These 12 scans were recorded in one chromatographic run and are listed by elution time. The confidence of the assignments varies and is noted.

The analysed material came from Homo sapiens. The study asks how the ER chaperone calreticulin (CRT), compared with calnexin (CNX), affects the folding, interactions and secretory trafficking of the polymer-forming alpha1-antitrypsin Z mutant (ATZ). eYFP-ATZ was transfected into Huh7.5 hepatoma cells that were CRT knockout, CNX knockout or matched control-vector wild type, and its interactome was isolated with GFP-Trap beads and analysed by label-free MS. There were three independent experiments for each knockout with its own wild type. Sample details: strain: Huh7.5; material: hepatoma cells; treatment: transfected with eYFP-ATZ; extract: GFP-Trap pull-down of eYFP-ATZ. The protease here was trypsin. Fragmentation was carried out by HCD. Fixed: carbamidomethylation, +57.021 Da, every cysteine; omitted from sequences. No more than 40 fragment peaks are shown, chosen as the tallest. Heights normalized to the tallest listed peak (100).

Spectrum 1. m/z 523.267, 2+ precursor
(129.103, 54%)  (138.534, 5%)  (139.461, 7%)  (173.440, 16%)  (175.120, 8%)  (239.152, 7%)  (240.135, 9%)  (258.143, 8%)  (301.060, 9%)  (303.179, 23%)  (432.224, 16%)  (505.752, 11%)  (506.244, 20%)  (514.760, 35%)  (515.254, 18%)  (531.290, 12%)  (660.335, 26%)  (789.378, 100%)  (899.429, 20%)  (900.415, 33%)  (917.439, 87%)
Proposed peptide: KQEEVEQR (0.99)
Elemental formula: C42H72N14O17
Calculated monoisotopic mass: 1044.5200 Da
Taxon: Homo sapiens
Marked peaks: 789.378 is y6, 917.439 is y7, 514.760 is precursor-NH3(2+), 900.415 is y7-NH3, 660.335 is y5, 303.179 is y2, 899.429 is y7-H2O, 515.254 is b4, 432.224 is y3, 531.290 is y4, 240.135 is b2-NH3, 175.120 is y1, 239.152 is b2-H2O

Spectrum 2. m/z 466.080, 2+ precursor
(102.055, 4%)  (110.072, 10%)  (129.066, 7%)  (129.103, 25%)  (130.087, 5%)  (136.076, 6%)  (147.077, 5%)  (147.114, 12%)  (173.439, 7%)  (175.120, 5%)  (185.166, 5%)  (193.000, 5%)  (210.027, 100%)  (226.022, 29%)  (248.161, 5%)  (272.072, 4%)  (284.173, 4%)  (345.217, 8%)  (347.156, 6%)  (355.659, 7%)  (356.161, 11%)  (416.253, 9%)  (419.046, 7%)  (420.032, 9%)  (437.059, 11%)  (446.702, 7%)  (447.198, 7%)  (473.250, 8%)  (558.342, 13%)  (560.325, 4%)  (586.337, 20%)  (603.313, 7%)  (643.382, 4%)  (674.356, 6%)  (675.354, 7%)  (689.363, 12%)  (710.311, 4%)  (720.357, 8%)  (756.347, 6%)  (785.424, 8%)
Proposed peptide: unidentified

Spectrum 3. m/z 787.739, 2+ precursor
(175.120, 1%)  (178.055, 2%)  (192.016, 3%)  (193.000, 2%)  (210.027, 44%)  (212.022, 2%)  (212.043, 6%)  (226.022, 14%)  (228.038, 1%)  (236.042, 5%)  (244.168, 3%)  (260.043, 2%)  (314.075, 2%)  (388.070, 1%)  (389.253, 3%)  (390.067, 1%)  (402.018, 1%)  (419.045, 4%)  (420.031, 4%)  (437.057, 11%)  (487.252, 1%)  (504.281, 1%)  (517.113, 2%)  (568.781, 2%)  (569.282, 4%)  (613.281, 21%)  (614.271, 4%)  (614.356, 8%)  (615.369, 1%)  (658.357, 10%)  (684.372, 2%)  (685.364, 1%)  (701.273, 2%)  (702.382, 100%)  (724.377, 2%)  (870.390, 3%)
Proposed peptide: not identified

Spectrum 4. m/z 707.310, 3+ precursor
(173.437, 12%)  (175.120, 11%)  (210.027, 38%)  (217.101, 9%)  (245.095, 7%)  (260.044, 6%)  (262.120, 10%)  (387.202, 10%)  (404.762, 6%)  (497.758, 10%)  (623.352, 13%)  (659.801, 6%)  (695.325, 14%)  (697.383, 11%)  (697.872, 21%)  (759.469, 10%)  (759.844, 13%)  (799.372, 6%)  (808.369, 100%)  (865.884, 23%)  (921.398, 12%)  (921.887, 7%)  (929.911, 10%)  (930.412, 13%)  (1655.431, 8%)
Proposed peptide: FNQDPEAVDEDRSTEPDR (0.90)
Elemental formula: C86H130N26O37
Calculated monoisotopic mass: 2118.9090 Da
Taxon: Homo sapiens
Marked peaks: 808.369 is y14(2+), 865.884 is y15(2+), 695.325 is y12(2+), 930.412 is y16(2+) iso1, 759.844 is y13(2+), 921.398 is y16-NH3(2+), 175.120 is y1, 387.202 is y3, 929.911 is y16(2+), 262.120 is b2, 245.095 is b2-NH3, 659.801 is y11(2+)

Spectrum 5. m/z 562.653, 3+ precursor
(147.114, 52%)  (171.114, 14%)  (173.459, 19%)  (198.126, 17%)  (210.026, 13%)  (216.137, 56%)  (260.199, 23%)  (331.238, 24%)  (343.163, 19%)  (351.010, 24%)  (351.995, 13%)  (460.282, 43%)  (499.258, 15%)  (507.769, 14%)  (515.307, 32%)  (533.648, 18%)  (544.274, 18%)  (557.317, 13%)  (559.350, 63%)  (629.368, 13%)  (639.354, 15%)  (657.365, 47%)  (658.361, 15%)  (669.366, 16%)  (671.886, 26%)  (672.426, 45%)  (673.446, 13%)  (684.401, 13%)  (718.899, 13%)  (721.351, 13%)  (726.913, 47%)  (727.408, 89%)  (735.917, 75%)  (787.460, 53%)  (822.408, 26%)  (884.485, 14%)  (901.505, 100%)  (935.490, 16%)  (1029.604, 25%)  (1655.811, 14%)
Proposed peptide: SKQEALKNDLVEALK (0.99)
Elemental formula: C73H128N20O25
Calculated monoisotopic mass: 1684.9359 Da
Taxon: Homo sapiens
Marked peaks: 901.505 is y8, 727.408 is y13-NH3(2+), 735.917 is y13(2+), 559.350 is y5, 216.137 is b2, 787.460 is y7, 147.114 is y1, 726.913 is y13-H2O(2+), 657.365 is b6, 672.426 is y6, 460.282 is y4, 515.307 is y9(2+), 671.886 is y12(2+), 1029.604 is y9, 331.238 is y3, 260.199 is y2, 343.163 is internal NDL, 544.274 is b5, 533.648 is y14(3+), 198.126 is b2-H2O, 669.366 is b12-H2O(2+), 499.258 is b9-NH3(2+), 639.354 is b6-H2O, 507.769 is b9(2+), 884.485 is y8-NH3, 629.368 is a6

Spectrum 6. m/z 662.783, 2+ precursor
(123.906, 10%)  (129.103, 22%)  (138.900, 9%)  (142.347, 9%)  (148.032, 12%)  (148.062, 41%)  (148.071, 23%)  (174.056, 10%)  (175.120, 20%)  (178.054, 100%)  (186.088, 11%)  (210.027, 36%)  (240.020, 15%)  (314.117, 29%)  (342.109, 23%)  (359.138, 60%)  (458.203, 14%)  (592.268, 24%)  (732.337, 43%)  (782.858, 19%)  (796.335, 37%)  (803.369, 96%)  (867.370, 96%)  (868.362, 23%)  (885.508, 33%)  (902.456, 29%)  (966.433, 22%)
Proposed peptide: unassigned

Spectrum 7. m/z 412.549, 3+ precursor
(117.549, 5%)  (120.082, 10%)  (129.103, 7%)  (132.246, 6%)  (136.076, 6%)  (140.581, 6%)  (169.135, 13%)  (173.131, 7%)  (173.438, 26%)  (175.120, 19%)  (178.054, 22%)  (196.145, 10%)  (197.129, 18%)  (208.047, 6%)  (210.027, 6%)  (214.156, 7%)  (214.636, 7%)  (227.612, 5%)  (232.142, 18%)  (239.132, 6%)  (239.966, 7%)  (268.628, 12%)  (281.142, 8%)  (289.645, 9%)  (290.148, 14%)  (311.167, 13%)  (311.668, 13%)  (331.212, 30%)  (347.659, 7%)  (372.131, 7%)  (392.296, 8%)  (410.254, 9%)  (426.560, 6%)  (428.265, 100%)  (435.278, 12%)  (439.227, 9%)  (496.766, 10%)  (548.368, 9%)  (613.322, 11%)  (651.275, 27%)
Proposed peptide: KKDCFERPR (0.40); or anything else (0.60)
Marked peaks: 428.265 is y3, 175.120 is y1, 120.082 is F immonium, 214.636 is y3(2+), 129.103 is b2(2+)

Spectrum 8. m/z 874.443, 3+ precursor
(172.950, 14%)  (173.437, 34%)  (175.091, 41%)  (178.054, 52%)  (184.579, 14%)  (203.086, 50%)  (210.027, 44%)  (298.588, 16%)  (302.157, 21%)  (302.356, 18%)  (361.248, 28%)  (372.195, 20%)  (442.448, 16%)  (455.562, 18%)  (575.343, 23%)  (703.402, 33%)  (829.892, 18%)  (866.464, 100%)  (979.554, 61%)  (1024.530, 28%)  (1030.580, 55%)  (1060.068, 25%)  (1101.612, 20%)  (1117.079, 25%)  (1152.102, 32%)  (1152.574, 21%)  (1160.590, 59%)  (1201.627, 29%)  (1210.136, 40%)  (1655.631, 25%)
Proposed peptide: AMVSNAQLDNEKNNLIYQVDTLK (0.90)
Elemental formula: C112H185N31O39S
Calculated monoisotopic mass: 2620.3167 Da
Taxon: Homo sapiens
Marked peaks: 866.464 is y7, 979.554 is y8, 1160.590 is y20(2+), 203.086 is b2, 175.091 is a2, 1210.136 is y21(2+), 703.402 is y6, 1152.102 is y20-NH3(2+), 1201.627 is y21-NH3(2+), 1024.530 is y17(2+), 361.248 is y3, 1060.068 is y18(2+), 1117.079 is y19(2+), 575.343 is y5, 302.157 is b3

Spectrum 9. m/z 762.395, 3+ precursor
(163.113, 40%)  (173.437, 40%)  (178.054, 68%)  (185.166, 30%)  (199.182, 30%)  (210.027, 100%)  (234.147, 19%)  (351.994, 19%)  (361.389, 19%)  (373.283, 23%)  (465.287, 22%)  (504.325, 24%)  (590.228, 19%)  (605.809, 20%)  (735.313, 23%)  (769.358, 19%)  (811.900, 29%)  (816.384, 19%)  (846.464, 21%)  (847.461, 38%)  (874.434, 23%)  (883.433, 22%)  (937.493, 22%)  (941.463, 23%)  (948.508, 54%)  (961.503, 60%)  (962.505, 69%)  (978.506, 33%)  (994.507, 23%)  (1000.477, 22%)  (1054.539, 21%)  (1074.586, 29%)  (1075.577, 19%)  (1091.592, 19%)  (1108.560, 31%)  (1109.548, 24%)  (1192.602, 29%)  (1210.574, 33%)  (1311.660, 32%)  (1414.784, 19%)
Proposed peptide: none found

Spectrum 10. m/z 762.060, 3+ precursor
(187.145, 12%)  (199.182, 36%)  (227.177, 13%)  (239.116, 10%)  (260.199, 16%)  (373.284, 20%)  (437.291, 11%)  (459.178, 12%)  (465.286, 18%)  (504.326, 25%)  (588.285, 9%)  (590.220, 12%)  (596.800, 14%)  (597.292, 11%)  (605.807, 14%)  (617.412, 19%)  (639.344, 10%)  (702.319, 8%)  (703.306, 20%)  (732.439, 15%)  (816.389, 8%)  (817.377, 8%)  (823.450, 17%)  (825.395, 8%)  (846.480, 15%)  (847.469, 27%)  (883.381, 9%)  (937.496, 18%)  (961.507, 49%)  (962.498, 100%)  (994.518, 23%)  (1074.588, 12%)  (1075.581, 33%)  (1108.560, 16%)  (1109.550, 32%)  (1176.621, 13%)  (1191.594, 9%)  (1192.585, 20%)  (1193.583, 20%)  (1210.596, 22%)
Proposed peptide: no peptide assigned

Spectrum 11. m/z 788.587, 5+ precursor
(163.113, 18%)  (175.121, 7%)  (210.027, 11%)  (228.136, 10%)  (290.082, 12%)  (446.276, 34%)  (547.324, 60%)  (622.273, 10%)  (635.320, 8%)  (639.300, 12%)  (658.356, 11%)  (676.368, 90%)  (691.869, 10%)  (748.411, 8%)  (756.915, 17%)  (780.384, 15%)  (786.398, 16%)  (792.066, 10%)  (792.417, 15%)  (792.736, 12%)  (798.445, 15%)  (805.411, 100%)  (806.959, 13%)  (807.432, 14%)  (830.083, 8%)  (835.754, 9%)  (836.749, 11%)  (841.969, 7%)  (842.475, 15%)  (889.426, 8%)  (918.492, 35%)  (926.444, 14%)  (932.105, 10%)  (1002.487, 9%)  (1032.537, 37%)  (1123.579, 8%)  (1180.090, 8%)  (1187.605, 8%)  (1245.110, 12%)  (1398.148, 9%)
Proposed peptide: QMELHPDKPPILLVAGKDDM[Oxidation]EMCELNLEETGLTR (0.65); or QMELHPDKPPILLVAGKDDMEM[Oxidation]CELNLEETGLTR (0.20)
Localization is not certain.
Taxon: Homo sapiens
Marked peaks for the leading candidate: 805.411 is y7, 676.368 is y6, 547.324 is y5, 1032.537 is y9, 918.492 is y8, 446.276 is y4, 756.915 is b13(2+), 842.475 is b15(2+) iso1, 290.082 is internal CE, 639.300 is b5, 658.356 is y6-H2O, 792.066 is b21(3+), 622.273 is b5-NH3, 932.105 is b24(3+), 691.869 is b12-NH3(2+), 228.136 is internal LN, 835.754 is b22(3+), 1187.605 is b21(2+), 748.411 is b13-NH3(2+), 635.320 is b11-NH3(2+), 841.969 is b15(2+), 175.121 is y1

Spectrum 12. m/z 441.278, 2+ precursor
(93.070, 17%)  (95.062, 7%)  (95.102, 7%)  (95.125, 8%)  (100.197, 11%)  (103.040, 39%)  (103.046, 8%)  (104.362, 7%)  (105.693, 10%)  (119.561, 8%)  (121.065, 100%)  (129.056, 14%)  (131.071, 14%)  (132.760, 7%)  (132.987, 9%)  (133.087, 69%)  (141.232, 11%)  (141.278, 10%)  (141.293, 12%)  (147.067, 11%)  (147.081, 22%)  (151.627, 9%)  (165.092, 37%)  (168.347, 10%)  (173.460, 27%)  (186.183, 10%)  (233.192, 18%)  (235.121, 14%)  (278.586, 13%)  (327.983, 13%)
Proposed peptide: no peptide assigned